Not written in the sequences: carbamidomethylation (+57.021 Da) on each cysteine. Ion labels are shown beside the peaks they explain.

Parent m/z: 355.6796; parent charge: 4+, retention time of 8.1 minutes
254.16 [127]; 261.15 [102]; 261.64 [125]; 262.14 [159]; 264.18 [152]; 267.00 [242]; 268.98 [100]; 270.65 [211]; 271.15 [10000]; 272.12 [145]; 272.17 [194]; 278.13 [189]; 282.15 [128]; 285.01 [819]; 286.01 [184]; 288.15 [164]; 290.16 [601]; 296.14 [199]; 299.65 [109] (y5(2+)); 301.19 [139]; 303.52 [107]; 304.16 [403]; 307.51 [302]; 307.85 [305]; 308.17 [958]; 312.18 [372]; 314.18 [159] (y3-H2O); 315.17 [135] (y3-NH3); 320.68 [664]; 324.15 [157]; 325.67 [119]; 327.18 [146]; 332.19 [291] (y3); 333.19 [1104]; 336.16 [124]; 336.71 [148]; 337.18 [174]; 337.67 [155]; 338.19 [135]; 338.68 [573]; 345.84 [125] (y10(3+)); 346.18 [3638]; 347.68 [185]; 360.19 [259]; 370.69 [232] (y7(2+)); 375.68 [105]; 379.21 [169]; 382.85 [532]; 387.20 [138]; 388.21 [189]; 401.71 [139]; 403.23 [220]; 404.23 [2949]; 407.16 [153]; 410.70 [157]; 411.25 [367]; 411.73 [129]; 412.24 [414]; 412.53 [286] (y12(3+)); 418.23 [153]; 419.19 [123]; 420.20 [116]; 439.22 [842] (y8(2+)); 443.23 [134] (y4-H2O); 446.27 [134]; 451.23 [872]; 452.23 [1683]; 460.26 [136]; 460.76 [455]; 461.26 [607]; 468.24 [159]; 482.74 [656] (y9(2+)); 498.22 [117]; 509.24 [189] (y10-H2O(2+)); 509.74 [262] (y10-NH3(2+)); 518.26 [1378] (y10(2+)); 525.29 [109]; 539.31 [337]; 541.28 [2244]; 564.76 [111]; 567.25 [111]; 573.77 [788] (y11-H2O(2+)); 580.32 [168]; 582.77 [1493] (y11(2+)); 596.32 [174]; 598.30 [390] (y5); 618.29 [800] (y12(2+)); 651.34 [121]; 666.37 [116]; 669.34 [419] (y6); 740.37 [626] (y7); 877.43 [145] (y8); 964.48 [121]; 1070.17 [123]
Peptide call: LAAEASHAAHEQGK
Probability correct: 0.99
Modifications: none | Intensity explained: 20% | Bonds covered: 9 of 13 | Source protein: Thioredoxin domain-containing protein (HNV28_28560, A0A7Y4IMZ1) | Residues: 331-344 | Organism: Myxococcus xanthus | Neutral mass: 1418.689 Da

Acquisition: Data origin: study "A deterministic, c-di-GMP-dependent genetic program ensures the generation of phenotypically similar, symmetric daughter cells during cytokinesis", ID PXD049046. The sample was sourced from Myxococcus xanthus. Sample details: material: cells; treatment: biotin 100 µM and cephalexin 35 µg/ml; time: 4 h; medium: 1% CTT liquid medium; extract: streptavidin enrichment of biotinylated proteins, on-bead tryptic digest. Digestion of the proteins employed trypsin. Acquisition details: instrument Orbitrap Exploris 480, fragmentation HCD.